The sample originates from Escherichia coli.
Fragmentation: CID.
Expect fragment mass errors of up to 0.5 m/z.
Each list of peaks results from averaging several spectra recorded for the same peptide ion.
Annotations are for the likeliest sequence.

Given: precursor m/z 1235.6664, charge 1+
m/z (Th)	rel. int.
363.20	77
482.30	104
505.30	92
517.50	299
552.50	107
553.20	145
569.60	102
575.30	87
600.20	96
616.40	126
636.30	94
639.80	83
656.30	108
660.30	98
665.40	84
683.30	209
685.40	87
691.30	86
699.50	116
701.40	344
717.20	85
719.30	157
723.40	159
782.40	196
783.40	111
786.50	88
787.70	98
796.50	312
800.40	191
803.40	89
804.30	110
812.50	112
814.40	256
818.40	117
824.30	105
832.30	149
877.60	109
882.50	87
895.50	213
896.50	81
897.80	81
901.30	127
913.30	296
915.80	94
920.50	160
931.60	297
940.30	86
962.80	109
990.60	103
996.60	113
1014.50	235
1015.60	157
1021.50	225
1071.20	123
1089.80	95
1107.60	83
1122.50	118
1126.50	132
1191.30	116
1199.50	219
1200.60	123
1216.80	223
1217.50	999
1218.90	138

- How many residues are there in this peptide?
  Residues: 12.

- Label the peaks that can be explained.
  m/z 1217.50: prec-H2O
m/z 701.40: b_7-H2O
m/z 814.40: b_8-H2O
m/z 1014.50: b_10-H2O
m/z 1021.50: y_10
m/z 920.50: y_9
m/z 719.30: b_7
m/z 1015.60: b_10-H2O iso1
m/z 616.40: y_6
m/z 1122.50: y_11
m/z 685.40: y_7-H2O
m/z 691.30: a_7

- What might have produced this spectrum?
  LTTGC[Carbamidomethyl]SVIVTGK (prob. 0.99)